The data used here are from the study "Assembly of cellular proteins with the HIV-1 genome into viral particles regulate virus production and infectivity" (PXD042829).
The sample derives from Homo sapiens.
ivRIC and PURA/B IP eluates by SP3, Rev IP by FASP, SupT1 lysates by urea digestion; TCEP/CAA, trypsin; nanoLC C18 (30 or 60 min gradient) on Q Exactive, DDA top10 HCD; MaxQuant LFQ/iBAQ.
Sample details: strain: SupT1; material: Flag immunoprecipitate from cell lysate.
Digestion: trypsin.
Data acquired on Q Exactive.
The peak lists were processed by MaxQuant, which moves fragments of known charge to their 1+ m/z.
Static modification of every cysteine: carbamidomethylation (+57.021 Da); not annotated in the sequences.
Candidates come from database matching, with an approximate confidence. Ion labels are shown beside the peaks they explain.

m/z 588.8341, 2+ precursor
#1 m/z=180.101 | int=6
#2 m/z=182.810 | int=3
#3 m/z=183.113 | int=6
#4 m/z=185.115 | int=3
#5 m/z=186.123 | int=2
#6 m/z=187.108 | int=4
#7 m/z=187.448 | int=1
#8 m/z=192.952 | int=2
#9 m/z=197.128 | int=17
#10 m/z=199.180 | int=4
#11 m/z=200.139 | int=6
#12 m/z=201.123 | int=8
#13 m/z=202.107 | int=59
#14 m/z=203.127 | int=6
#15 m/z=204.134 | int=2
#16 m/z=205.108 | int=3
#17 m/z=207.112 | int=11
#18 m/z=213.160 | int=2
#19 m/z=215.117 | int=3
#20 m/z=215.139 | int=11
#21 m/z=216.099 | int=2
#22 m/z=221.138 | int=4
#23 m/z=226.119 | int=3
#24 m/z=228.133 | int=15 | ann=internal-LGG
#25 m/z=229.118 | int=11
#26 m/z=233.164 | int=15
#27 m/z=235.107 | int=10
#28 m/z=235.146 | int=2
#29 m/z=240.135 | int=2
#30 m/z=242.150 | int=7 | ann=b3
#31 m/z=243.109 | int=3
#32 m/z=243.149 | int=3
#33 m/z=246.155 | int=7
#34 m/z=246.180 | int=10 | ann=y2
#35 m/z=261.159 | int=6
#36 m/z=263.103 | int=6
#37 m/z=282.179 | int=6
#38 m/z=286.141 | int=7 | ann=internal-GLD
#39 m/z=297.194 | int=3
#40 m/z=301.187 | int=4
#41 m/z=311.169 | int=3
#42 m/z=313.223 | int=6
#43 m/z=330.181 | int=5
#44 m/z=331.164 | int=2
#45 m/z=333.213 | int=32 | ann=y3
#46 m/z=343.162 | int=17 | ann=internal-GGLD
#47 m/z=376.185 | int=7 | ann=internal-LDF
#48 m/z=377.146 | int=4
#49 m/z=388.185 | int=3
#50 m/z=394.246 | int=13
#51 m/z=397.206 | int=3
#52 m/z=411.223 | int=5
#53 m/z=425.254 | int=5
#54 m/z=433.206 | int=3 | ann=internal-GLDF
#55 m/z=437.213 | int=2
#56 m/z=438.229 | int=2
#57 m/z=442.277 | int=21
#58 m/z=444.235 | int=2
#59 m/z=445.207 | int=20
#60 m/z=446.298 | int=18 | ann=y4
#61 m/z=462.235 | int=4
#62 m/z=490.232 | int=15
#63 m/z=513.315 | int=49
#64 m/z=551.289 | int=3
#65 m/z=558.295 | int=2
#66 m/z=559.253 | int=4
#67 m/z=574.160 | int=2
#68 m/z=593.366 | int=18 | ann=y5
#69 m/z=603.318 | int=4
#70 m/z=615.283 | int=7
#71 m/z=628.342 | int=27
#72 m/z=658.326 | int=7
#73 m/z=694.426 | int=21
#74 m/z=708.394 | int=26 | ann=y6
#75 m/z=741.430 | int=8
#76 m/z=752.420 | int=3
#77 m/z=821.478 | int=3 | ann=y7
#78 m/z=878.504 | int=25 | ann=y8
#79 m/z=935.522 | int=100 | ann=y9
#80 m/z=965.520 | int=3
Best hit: GALGGLDFLSVK
Match probability: 0.99
Other contenders: none found
PTMs: none | Elemental formula: C54H89N13O16 | Calculated mass: 1175.6550 Da | Precursor mass error: -1.2 ppm | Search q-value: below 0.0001 | Source protein: T-cell surface glycoprotein CD1b (CD1B, P29016) | Residues: 134-145 | Observed mass: 1175.654 Da